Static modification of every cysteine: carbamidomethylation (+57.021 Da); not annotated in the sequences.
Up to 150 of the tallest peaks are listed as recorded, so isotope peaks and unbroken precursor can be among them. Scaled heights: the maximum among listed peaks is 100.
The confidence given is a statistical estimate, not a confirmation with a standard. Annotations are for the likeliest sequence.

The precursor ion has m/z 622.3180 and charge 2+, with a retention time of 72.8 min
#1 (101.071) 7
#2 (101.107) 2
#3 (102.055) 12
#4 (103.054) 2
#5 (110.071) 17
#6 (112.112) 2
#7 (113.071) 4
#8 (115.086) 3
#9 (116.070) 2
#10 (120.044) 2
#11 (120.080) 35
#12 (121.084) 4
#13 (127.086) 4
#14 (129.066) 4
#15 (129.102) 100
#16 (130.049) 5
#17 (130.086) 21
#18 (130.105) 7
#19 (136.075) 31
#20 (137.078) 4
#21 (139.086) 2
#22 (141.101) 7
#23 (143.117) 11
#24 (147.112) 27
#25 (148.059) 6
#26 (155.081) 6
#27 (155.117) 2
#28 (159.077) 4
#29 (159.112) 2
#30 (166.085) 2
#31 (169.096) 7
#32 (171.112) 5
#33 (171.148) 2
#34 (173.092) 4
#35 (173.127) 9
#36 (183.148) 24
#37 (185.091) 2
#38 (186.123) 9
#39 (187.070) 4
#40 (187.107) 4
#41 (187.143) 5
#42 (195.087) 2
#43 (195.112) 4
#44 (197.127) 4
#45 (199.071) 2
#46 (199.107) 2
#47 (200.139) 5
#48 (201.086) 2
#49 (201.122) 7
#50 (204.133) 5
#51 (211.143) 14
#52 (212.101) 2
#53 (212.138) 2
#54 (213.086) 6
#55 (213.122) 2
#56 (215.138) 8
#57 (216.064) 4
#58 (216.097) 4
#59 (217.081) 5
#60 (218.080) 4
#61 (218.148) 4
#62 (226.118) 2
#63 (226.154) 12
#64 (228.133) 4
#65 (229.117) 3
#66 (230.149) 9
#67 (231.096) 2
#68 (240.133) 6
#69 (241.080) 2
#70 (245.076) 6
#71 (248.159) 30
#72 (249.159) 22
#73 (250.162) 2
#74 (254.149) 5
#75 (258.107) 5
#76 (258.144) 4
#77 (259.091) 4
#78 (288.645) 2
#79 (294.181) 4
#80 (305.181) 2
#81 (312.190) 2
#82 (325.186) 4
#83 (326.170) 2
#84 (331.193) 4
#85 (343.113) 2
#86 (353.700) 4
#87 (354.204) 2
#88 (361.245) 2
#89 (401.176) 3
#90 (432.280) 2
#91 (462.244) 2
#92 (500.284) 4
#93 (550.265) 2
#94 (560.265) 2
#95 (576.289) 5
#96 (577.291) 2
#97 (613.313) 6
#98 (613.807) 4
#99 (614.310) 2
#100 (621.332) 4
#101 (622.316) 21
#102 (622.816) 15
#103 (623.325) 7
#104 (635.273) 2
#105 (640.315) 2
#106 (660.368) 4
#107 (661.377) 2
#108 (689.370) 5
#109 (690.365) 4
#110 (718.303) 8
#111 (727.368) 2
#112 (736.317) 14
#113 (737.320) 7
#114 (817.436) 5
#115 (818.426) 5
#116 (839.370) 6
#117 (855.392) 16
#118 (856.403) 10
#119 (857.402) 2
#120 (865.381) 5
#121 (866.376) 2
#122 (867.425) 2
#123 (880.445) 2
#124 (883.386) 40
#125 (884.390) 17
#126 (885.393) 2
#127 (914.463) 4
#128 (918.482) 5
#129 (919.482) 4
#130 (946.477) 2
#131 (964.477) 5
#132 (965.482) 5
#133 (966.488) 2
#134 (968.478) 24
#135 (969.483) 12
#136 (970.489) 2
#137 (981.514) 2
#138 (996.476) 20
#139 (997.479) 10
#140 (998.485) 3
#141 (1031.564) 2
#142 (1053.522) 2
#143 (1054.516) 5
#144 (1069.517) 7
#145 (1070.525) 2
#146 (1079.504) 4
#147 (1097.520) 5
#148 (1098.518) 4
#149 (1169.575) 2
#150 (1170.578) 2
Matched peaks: 101.107 = immonium K; 102.055 = a1; 120.080 = immonium F; 121.084 = immonium F 13C; 129.102 = y1-H2O; 130.086 = y1-NH3; 130.105 = y1-H2O 13C; 147.112 = y1; 217.081 = a2; 230.149 = y2-H2O; 245.076 = b2; 248.159 = y2; 305.181 = y5 2+; 361.245 = y3; 401.176 = b3; 500.284 = y8 2+; 613.313 = p-H2O 2+; 613.807 = p-NH3 2+; 614.310 = p-NH3 2+ 13C; 622.316 = p 2+; 622.816 = p 2+ 13C; 635.273 = b5; 718.303 = b6-H2O; 736.317 = b6; 737.320 = b6 13C; 855.392 = a7; 856.403 = a7 13C; 857.402 = a7 13C2; 865.381 = b7-H2O; 866.376 = b7-H2O 13C; 883.386 = b7; 884.390 = b7 13C; 885.393 = b7 13C2; 968.478 = a8; 969.483 = a8 13C; 970.489 = a8 13C2; 996.476 = b8; 997.479 = b8 13C; 998.485 = b8 13C2; 1079.504 = b9-H2O; 1097.520 = b9; 1098.518 = b9 13C
Peptide: EDRSFTFITK
How sure: 99%
Also possible: none close
Modifications: none; Chemical formula: C56H86N14O18; Observed mass: 1242.621 Da; Residues the ladder does not order: E1-D2, S4-F5

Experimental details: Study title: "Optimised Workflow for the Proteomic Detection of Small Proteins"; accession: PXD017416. Sample source (organism): Bacillus subtilis subsp. subtilis str. 168. Conditions of this sample: strain: 168 trp+; material: cells (intracellular proteins); extract: Lys-C digest; method: Q Exactive, HCD. Dissociation method: HCD.